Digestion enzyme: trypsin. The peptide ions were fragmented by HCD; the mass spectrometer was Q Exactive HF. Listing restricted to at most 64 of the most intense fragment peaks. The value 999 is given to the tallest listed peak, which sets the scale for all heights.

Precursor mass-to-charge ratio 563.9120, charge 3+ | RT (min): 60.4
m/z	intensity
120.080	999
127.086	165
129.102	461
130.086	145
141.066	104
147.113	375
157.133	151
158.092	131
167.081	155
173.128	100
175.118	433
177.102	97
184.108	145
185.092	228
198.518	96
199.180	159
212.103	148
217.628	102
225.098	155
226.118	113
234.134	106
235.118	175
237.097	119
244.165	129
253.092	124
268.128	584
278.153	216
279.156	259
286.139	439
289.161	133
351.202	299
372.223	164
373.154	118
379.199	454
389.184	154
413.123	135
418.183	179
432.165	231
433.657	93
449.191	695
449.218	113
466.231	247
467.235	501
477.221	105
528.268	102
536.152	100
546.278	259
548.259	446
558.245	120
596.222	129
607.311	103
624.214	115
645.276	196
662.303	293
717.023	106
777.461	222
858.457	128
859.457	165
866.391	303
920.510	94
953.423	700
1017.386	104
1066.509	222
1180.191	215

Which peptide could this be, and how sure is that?
[Delta:H(2)C(2)]-NAC[Carbamidomethyl]DHLSGFNVC[Carbamidomethyl]NR, probability 90%

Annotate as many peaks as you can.
175.118 [y1+ +R], 289.161 [y2+ +N], 449.191 [y3+ +C[Carbamidomethyl]], 225.098 [y3++], 548.259 [y4+ +V], 662.303 [y5+ +N], 866.391 [y7+ +GF], 953.423 [y8+ +S], 477.221 [y8++], 1066.509 [y9+ +L], 141.066 [b1+ +[Delta:H(2)C(2)]-N], 212.103 [b2+ +A], 624.214 [b5+ +C[Carbamidomethyl]DH], 158.092 [y1-NH3+], 432.165 [y3-NH3+], 645.276 [y5-NH3+], 184.108 [a2+], 596.222 [a5+], 413.123 [int C[Carbamidomethyl]DH], 120.080 [imm(F)]

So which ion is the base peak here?
m/z 120.080 is assigned as imm(F), that is, the immonium ion of phenylalanine.

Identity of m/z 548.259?
For m/z 548.259, the assignment is y4+: the last 4 residues (VCNR), charge 1+.